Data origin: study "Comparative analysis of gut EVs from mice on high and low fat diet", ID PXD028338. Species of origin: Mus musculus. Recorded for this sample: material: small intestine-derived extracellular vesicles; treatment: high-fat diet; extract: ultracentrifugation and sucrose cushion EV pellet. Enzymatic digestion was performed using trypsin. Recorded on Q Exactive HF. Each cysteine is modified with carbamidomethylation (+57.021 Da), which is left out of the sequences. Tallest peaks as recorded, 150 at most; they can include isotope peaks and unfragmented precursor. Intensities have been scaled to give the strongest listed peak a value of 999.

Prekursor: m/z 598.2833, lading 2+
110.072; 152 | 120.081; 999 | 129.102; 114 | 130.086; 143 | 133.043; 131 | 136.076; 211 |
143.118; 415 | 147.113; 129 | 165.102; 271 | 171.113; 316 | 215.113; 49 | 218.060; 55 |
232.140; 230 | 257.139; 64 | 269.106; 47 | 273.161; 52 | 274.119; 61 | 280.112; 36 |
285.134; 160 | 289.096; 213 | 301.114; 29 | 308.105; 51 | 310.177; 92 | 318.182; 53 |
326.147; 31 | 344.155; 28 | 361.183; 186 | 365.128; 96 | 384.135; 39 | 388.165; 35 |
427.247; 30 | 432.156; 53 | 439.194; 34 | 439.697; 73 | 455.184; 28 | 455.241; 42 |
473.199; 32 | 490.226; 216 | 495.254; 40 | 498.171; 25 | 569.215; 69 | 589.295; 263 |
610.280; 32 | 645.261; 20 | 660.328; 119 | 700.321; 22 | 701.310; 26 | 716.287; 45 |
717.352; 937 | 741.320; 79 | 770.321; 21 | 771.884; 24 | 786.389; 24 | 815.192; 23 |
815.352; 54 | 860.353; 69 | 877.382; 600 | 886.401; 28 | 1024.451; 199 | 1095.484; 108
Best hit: AVFHMDNAYK
Chance of being right: 98%
Not ruled out: none in contention
Modified residues: none
Calculated monoisotopic mass: 1194.5492 Da
Error: +2.4 ppm
Intensity explained: 40%
Bond coverage: 8 of 9
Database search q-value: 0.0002
From protein: Xanthine dehydrogenase/oxidase (Xdh, Q00519)
Protein positions: 884-893
Protein's organism: Mus musculus
Neutral mass: 1194.552 Da
Order not fixed by the main ion series: A1-V2
Fragment assignments:
Imm-H	110.072
Imm-F	120.081
y1-H2O	129.102
y1-NH3	130.086
Imm-Y	136.076
a2	143.118
y1	147.113
b2	171.113
int DNA	301.114
y2	310.177
b3	318.182
int HMD	384.135
a4	427.247
int MDNA	432.156
y7(2+)	439.697
b4	455.241
y4	495.254
y5	610.280
b6	701.310
y6	741.320
b7	815.352
Probably co-isolated: VAFCGAVEEGR, 2+, precursor 597.78. Ions: y2 232.140, y3 361.183, y4 490.226, y5 589.295, y6 660.328, y7 717.352, y8 877.382, y9 1024.451, y10 1095.484